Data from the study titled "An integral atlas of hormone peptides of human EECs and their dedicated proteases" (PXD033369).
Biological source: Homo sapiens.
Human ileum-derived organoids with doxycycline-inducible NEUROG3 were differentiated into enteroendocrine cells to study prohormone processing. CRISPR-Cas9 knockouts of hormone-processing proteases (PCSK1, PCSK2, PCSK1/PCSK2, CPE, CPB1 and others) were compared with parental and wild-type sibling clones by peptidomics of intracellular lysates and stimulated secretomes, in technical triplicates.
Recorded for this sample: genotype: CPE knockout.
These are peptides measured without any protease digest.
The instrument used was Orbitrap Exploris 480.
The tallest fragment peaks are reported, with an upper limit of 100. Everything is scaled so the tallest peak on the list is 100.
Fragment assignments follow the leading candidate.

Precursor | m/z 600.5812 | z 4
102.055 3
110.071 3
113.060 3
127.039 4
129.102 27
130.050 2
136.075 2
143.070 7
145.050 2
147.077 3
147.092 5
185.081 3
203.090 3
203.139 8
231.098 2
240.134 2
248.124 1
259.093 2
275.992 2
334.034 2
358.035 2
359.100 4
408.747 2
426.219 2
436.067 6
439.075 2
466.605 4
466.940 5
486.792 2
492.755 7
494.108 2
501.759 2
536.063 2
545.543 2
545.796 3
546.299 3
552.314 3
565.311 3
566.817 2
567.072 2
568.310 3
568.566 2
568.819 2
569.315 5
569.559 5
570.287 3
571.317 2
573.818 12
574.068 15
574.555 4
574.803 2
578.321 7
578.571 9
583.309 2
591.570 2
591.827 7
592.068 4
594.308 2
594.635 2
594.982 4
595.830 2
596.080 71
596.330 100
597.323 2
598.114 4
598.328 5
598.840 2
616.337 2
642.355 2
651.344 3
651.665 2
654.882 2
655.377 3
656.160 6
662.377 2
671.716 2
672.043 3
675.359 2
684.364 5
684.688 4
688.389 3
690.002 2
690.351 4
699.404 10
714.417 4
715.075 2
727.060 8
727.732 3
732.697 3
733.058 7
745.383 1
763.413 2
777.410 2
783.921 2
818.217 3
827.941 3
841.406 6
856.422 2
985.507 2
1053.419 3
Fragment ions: 102.055 = a1, 203.139 = y2, 231.098 = a2, 259.093 = b2, 408.747 = y7++, 466.605 = y13+++, 466.940 = y13+++ isotope, 486.792 = y9++, 492.755 = b8-H2O++, 501.759 = b8++, 536.063 = y19++++, 552.314 = y15+++, 571.317 = b15+++, 596.080 = parent-H2O++++, 596.330 = parent-NH3++++, 598.328 = b5-H2O, 616.337 = b5, 642.355 = y12-NH3++, 671.716 = y18+++, 688.389 = y6, 699.404 = y13++, 714.417 = y19+++, 733.058 = b19+++, 745.383 = b6, 985.507 = b17++
Top hit: EEKTKEEKPEAKGVKEEVKLA [very high, 99%]
Mods: none | Chemical formula: C104H179N27O37 | Calculated mass: 2398.2955 Da | Share of listed intensity explained: 47% | Organism: Homo sapiens